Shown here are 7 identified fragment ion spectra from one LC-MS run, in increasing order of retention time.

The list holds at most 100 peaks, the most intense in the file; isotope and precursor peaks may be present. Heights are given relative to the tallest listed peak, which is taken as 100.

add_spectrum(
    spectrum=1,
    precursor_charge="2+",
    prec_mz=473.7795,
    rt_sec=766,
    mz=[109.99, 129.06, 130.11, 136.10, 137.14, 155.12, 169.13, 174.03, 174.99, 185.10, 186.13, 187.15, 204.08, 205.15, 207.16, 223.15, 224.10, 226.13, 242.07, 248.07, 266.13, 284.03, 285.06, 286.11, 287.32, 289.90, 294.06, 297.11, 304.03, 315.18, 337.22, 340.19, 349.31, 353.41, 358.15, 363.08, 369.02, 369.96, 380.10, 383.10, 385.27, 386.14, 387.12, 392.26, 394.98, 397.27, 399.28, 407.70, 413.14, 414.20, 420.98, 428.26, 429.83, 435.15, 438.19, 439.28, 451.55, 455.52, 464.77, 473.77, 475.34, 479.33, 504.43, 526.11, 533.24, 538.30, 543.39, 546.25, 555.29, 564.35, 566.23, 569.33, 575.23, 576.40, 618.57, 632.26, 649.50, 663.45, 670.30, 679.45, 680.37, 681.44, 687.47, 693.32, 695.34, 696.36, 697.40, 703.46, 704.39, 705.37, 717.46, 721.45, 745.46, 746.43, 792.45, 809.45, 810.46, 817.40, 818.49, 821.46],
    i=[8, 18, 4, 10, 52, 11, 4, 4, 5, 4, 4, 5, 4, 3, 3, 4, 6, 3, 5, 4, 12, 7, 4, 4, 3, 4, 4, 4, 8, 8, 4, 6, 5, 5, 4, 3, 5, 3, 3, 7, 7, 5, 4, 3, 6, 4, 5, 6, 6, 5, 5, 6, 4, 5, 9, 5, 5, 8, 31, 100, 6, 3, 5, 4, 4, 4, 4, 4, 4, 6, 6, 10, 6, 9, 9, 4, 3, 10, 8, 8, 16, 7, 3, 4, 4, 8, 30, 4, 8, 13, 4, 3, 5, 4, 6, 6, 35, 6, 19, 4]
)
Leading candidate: K(+8.01)LQGEVEK(+8.01) (confidence 0.99)
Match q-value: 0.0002
Order not shown by the fragments: G4-E5
Explained peaks:
ion	m/z
y1	155.12
y5	569.33
y6	697.40
y6^2	349.31
y7	810.46
b5	564.35
b6	663.45
b7	792.45
y1-18	137.14
y6-17	680.37
precursor-18^2	464.77
y6-17 13C	681.44

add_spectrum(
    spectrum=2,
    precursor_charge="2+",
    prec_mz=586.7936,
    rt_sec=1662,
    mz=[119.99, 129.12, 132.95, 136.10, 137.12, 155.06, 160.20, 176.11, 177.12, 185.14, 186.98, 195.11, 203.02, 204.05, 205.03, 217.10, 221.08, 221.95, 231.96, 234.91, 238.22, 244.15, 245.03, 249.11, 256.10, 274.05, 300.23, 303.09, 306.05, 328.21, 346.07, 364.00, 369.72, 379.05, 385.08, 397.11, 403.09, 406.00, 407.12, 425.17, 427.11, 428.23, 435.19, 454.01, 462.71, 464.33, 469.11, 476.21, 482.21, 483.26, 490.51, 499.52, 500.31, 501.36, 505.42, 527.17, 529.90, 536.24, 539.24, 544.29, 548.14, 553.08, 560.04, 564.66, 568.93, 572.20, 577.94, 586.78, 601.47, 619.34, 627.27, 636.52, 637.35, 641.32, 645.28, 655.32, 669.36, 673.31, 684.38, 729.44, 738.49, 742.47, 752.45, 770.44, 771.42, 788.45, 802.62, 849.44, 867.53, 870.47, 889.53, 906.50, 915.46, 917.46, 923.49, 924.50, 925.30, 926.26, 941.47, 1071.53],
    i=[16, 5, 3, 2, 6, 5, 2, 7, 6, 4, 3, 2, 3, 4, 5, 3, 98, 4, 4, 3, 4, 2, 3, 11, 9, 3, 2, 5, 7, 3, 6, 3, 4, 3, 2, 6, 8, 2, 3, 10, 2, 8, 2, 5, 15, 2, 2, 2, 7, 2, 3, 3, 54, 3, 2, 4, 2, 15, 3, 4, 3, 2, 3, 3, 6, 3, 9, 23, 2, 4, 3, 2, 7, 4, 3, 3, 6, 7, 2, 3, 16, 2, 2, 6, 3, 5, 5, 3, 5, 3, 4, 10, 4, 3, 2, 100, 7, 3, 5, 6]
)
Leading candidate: TFGETHPFTK(+8.01) (confidence 0.99)
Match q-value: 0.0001
Order not shown by the fragments: none
Explained peaks:
ion	m/z
y1	155.06
y2	256.10
y3	403.09
y4	500.31
y5	637.35
y6	738.49
y7	867.53
y8	924.50
y8^2	462.71
y9	1071.53
b2	249.11
b4	435.19
b5	536.24
b6	673.31
b7	770.44
b8	917.46
y1-18	137.12
y5-18	619.34
y7-18	849.44
y7-18^2	425.17
y8-18	906.50
b6-18	655.32
a2	221.08
precursor-18^2	577.94
imm. F	119.99
y4 13C	501.36
b7 13C	771.42

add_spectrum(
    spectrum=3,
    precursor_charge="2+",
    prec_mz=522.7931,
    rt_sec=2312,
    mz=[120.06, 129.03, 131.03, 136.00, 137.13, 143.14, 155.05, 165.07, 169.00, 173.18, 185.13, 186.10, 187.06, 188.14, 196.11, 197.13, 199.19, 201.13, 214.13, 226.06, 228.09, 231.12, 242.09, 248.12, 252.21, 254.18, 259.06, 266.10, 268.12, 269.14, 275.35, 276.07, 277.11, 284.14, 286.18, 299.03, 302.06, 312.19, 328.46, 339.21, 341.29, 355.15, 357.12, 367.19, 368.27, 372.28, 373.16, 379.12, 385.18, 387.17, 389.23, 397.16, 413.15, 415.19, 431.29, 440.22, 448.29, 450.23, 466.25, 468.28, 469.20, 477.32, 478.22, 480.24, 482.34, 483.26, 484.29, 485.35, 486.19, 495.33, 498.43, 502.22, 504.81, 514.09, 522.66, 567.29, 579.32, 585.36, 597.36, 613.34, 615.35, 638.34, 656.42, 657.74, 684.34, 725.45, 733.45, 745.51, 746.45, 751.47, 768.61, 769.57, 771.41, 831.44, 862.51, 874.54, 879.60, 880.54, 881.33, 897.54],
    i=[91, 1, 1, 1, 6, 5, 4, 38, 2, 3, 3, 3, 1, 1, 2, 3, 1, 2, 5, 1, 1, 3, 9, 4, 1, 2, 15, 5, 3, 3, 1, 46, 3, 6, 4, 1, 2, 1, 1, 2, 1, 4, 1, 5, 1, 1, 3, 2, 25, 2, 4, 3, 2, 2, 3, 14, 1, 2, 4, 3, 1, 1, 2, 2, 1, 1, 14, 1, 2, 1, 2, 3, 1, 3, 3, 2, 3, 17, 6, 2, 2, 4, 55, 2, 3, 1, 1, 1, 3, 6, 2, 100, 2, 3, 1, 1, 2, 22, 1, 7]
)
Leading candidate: FQIATVTEK(+8.01) (confidence 0.99)
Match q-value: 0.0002
Order not shown by the fragments: none
Explained peaks:
ion	m/z
y1	155.05
y2	284.14
y3	385.18
y4	484.29
y5	585.36
y6	656.42
y7	769.57
y8	897.54
b2	276.07
b3	389.23
y1-18	137.13
y2-18	266.10
y3-18	367.19
y4-18	466.25
y6-18	638.34
y7-18	751.47
y8-17	880.54
y8-18^2	440.22
b2-17	259.06
a2	248.12
y3-18 13C	368.27
y4 13C	485.35

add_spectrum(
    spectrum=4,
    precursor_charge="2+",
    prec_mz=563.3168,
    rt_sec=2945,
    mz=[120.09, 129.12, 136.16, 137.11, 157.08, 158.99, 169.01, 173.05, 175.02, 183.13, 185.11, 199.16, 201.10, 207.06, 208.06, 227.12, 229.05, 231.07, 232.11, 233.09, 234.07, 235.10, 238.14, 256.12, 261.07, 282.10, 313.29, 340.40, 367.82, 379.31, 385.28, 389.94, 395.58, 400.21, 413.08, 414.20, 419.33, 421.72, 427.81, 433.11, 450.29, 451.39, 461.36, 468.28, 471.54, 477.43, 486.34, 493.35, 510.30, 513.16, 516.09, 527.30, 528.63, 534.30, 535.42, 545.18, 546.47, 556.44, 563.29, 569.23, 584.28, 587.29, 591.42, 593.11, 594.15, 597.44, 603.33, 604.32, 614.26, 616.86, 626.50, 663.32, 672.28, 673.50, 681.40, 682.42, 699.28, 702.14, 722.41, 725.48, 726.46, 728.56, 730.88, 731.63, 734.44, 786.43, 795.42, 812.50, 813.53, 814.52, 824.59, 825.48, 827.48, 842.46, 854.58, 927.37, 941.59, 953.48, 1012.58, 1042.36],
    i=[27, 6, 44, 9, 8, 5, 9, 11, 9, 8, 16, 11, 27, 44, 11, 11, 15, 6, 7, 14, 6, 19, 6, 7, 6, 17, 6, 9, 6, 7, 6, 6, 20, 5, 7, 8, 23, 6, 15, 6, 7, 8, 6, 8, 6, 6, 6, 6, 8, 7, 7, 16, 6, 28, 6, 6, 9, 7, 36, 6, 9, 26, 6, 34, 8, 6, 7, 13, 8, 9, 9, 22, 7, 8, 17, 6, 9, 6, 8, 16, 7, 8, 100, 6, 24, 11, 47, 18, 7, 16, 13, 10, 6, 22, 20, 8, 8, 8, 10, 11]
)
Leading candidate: LAEWVLTQR(+10.01) (confidence 0.90)
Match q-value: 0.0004
Order not shown by the fragments: A2-E3, Q8-R9
Explained peaks:
ion	m/z
y2	313.29
y3	414.20
y4	527.30
y5	626.50
y6	812.50
y8	1012.58
y4-17	510.30
a2	157.08
y1 or b2	185.11
b7-18 or y6-17	795.42
y7 or b8	941.59
imm. W	158.99

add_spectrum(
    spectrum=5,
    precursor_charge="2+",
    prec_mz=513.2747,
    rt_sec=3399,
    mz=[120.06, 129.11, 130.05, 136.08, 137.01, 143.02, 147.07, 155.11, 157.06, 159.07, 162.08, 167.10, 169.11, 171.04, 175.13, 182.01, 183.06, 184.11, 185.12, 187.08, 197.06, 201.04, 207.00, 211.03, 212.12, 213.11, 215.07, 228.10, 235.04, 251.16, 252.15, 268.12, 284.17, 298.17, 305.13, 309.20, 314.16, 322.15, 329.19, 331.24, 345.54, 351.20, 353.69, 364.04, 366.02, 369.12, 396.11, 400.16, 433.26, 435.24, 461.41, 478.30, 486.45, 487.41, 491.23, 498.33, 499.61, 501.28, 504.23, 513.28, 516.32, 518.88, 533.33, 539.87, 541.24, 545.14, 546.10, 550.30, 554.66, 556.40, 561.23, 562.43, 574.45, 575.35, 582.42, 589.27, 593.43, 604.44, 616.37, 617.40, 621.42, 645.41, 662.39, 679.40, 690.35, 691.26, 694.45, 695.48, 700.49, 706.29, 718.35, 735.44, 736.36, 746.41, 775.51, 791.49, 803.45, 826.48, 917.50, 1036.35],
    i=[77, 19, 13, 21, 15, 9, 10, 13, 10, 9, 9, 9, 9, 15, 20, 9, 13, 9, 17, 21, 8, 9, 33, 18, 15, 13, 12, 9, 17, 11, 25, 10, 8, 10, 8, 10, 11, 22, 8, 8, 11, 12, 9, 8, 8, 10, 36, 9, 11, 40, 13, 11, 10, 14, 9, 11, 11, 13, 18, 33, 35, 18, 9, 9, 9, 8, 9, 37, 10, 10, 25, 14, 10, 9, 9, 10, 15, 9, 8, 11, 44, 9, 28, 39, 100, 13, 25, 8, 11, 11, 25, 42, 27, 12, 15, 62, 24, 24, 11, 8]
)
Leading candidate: QAFYFALR(+10.01) (confidence 0.90)
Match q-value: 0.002
Order not shown by the fragments: Q1-A2
Explained peaks:
ion	m/z
y1	185.12
y2	298.17
y3	369.12
y4	516.32
y5	679.40
y6	826.48
y1-18	167.10
y3-18	351.20
b2-18	182.01
b2-17	183.06
b3-18	329.19
precursor-18^2	504.23
imm. F	120.06
imm. Y	136.08

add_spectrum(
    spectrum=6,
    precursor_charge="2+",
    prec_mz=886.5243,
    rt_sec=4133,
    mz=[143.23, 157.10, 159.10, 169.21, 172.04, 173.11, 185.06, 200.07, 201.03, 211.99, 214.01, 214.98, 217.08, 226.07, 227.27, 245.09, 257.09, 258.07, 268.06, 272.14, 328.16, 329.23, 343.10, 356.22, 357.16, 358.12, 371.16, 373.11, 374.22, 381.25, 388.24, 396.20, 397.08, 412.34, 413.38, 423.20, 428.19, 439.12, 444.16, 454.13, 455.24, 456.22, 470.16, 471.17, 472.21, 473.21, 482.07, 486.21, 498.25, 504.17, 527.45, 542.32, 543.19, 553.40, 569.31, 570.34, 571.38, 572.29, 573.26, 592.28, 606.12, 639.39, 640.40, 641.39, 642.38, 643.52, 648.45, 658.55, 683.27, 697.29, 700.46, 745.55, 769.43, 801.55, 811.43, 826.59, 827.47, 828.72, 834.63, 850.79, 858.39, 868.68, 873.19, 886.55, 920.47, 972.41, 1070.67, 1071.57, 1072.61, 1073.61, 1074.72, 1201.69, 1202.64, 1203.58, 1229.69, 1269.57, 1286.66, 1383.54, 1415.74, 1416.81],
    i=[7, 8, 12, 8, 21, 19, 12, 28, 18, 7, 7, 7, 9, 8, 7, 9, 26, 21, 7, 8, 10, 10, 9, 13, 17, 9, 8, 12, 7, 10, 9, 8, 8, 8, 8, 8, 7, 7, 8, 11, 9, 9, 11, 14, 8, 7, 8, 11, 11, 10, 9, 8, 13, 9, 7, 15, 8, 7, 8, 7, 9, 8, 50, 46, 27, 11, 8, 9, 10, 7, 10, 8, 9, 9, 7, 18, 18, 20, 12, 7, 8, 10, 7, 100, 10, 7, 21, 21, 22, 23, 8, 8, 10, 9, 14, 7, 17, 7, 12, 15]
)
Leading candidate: SLVWGPGLQAAVVLPVR(+10.01) (confidence 0.98)
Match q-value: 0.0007
Order not shown by the fragments: S1-W4, L8-L14, P15-V16
Explained peaks:
ion	m/z
y1	185.06
y3	381.25
y12	1229.69
y13	1286.66
b4	486.21
b5	543.19
b6	640.40
b7	697.29
b9-18	920.47
a3	272.14
imm. W	159.10

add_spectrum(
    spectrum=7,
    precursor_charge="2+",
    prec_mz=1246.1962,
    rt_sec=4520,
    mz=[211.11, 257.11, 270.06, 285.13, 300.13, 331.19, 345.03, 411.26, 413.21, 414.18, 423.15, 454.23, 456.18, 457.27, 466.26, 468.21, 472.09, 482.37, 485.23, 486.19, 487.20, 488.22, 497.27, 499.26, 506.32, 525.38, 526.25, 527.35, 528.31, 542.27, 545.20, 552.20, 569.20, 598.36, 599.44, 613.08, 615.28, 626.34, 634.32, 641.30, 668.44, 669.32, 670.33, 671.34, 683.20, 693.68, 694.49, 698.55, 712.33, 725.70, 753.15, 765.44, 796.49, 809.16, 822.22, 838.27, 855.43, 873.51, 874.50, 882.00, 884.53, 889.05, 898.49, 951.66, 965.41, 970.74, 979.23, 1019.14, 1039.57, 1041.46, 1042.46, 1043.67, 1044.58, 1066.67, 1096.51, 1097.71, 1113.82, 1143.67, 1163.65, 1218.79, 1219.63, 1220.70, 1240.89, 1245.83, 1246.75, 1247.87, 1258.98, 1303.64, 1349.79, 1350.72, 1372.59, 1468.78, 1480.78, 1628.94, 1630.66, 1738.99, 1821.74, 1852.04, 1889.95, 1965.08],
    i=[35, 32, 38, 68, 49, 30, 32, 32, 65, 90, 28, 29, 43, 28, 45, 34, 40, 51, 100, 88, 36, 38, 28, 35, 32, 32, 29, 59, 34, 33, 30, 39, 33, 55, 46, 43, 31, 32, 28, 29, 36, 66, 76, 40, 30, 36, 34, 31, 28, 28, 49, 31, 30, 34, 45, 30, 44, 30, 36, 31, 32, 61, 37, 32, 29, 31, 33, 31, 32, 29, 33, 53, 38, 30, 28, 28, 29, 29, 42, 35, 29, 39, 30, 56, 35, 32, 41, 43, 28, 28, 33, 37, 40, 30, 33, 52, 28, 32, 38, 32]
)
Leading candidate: ADLNIILSSPEQLELFLLAQQK(+8.01) (confidence 0.99)
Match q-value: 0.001
Order not shown by the fragments: A1-L3, S8-L15, F16-L18, Q20-K22
Explained peaks:
ion	m/z
y3	411.26
y4	482.37
y7	855.43
y15	1738.99
y16	1852.04
y17	1965.08
y18^2	1039.57
y19^2	1096.51
b3	300.13
b4	414.18
b5	527.35

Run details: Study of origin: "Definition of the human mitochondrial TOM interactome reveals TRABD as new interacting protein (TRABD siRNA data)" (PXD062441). Source organism: Homo sapiens. Experimental condition: strain: HEK293 Flp-In T-REx; material: whole cell lysate; medium: SILAC DMEM high glucose with 10% dialyzed FBS; time: 72 h after siRNA transfection; silac mix: TRABD siRNA versus non-targeting siRNA. Proteins were cut into peptides with trypsin. MS/MS on Orbitrap Ascend, fragmentation by HCD. Expect fragment mass errors of up to 0.5 m/z.